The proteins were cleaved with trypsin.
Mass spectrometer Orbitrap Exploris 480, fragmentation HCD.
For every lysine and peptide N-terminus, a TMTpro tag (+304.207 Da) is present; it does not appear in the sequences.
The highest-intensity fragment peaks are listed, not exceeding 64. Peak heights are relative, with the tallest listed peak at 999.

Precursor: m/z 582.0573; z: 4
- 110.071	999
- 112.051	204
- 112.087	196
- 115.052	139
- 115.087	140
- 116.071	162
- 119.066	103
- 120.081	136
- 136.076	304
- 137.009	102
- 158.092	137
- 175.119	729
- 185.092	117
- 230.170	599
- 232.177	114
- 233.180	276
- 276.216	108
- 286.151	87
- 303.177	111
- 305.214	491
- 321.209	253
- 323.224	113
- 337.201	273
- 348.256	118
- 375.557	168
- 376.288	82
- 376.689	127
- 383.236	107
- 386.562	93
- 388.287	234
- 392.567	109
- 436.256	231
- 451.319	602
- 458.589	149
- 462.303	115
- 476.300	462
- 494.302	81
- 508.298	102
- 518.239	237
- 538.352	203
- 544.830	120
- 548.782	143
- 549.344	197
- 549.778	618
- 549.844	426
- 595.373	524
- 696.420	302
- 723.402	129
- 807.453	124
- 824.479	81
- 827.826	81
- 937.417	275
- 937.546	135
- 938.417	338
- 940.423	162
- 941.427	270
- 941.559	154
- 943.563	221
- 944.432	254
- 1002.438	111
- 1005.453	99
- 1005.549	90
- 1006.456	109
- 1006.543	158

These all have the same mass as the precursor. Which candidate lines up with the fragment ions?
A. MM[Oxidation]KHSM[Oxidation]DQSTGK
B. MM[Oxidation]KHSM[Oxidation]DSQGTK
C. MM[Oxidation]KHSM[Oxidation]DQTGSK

The peptide is MM[Oxidation]KHSM[Oxidation]DQTGSK (C). b and y ions matched to peaks: 5 for A, 4 for B and 7 for C.

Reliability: 90%
Not ruled out: M[Oxidation]MKHSM[Oxidation]DQTGSK 5%
Fragment assignments (top candidate): 110.071 (imm(H)), 451.319 (y1), 595.373 (y3), 305.214 (intact tag), 696.420 (y4), 436.256 (b1), 538.352 (y2), 807.453 (y5-NH3), 508.298 (b3 2+), 824.479 (y5)